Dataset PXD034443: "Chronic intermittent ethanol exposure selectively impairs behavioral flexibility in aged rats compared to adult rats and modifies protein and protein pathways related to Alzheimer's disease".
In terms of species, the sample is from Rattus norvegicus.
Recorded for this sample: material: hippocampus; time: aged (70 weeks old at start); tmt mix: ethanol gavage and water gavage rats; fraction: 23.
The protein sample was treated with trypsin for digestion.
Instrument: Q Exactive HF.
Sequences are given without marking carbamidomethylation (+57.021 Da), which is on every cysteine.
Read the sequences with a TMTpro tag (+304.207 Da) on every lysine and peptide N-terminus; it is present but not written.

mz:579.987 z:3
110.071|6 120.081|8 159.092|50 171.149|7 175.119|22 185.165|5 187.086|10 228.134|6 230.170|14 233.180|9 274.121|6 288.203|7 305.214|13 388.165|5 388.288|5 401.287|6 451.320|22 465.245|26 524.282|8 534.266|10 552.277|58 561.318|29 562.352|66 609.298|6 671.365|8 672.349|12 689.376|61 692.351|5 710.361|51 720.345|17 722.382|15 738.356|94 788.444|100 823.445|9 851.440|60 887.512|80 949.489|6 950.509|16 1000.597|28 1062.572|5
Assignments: 175.119 -> y1+ +R, 288.203 -> y2+ +L, 401.287 -> y3+ +L, 561.318 -> y4+ +C, 689.376 -> y5+ +Q, 788.444 -> y6+ +V, 887.512 -> y7+ +V, 1000.597 -> y8+ +L, 465.245 -> b1+ +C, 552.277 -> b2+ +S, 738.356 -> b3+ +W, 851.440 -> b4+ +L, 950.509 -> b5+ +V, 672.349 -> y5-NH3+, 534.266 -> b2-H2O+, 720.345 -> b3-H2O+, 524.282 -> a2+, 710.361 -> a3+, 823.445 -> a4+, 228.134 -> internal VQ, 274.121 -> internal SW, 388.165 -> internal VQC, 159.092 -> W immonium, 305.214 -> cleaved tag
What it could be:
1. CSWLVVQCLLR, almost certain
Mods: only the fixed ones
Molecular formula: C71[13C]7H129N19[15N]2O19S2
Calculated monoisotopic mass: 1736.9391 Da
Matched intensity: 80%
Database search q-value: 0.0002
Observed mass: 1736.939 Da
Order taken from the database: none